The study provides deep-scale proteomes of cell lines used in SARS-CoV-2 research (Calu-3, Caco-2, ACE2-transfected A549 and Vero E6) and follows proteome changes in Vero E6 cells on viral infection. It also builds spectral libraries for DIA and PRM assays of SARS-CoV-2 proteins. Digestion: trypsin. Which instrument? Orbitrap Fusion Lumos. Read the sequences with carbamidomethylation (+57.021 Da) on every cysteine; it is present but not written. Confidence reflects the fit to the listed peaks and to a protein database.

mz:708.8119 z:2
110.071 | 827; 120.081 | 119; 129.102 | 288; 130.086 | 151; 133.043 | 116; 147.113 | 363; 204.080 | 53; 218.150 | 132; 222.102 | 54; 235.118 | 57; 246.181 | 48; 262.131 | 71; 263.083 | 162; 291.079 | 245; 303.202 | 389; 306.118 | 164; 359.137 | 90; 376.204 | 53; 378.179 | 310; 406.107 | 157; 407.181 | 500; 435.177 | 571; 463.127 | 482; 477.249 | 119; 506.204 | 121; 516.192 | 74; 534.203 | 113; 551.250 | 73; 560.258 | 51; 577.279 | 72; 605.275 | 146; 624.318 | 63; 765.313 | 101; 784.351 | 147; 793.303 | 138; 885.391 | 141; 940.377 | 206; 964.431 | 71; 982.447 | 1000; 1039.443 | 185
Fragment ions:
m/z 110.071: Imm-H
m/z 120.081: Imm-F
m/z 129.102: y1-H2O
m/z 130.086: y1-NH3
m/z 133.043: Imm-C(cam)
m/z 147.113: y1
m/z 218.150: y2
m/z 235.118: int. HP
m/z 359.137: int. PTC
m/z 378.179: y3
m/z 407.181: a3
m/z 435.177: b3
m/z 477.249: y4
m/z 506.204: int. PTCF
m/z 551.250: y9-H2O++
m/z 560.258: y9++
m/z 605.275: int. PTCFV
m/z 624.318: y5
m/z 765.313: a6
m/z 784.351: y6
m/z 793.303: b6
m/z 885.391: y7
m/z 940.377: b7
m/z 964.431: y8-H2O
m/z 982.447: y8
m/z 1039.443: b8
Ranking:
1. [Gln->pyro-Glu]-QWHPTCFVCAK	0.99
Mods: cyclisation to pyroglutamate on the N-terminus | Elemental formula: C64H89N17O16S2 | Calculated mass: 1415.6115 Da | Precursor error: -1.6 ppm | Backbone bonds with an ion: 9 of 10 | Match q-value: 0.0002 | Precursor neutral mass: 1415.609 Da | Order not fixed by the main ion series: Q1-W2